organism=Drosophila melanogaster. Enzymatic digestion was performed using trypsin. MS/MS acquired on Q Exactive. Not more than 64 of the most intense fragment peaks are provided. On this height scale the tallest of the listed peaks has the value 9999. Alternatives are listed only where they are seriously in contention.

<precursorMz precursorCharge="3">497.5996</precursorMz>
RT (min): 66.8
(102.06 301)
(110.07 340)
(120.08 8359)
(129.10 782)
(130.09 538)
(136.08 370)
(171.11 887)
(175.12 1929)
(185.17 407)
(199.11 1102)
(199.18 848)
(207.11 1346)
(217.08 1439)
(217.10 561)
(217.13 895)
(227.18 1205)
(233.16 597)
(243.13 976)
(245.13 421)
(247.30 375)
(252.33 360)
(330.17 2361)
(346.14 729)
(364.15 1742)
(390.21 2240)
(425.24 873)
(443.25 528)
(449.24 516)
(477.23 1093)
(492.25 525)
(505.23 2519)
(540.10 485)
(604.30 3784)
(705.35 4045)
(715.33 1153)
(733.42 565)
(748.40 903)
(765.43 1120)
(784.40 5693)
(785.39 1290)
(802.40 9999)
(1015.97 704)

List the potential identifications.
FSEILVPTVDNTR - secure, 99%

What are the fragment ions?
* 102.06 = imm(E)
* 120.08 = imm(F)
* 171.11 = internal PT-CO
* 175.12 = y1
* 199.11 = internal PT
* 199.18 = internal IL-CO
* 207.11 = a2
* 217.08 = internal SE
* 217.10 = b2-H2O
* 227.18 = internal IL
* 243.13 = internal EI
* 330.17 = internal SEI
* 346.14 = b3-H2O
* 364.15 = b3
* 390.21 = y3
* 443.25 = internal SEIL
* 449.24 = a4
* 477.23 = b4
* 505.23 = y4
* 604.30 = y5
* 705.35 = y6
* 784.40 = y7-H2O
* 785.39 = y7-NH3
* 802.40 = y7

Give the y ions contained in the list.
y1, y3, y4, y5, y6 and y7.